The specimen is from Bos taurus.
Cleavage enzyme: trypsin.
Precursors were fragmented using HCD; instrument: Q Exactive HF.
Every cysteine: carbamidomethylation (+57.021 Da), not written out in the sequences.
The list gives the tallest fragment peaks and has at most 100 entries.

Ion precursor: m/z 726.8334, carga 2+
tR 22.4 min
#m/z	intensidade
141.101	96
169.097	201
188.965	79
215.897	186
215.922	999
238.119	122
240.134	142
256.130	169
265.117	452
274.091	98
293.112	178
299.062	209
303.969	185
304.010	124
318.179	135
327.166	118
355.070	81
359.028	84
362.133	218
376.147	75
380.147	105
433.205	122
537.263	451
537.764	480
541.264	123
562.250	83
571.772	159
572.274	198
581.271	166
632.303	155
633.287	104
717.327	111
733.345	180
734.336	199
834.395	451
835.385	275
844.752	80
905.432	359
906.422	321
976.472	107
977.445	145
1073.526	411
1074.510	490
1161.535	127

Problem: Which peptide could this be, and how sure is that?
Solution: EYSPAATTAENGGGK (prob. 99%)

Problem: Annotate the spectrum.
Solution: int SPA-H2O (238.119), int PAA (240.134), int SPA (256.130), a2 (265.117), b2 (293.112), y4 (318.179), int SPAA (327.166), b3-H2O (362.133), b3 (380.147), y12(2+) (537.263), y12(2+) iso1 (537.764), y13-H2O(2+) (571.772), y13-NH3(2+) (572.274), y7 (632.303), y8 (733.345), y9 (834.395), y10 (905.432), y11 (976.472), y12 (1073.526)

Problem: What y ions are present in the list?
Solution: y4, y7, y8, y9, y10, y11 and y12.

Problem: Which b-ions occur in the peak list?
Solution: b2 and b3.

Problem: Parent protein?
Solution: Sodium/potassium-transporting ATPase subunit alpha-2 (ATP1A2, A2VDL6), residues 8 to 22.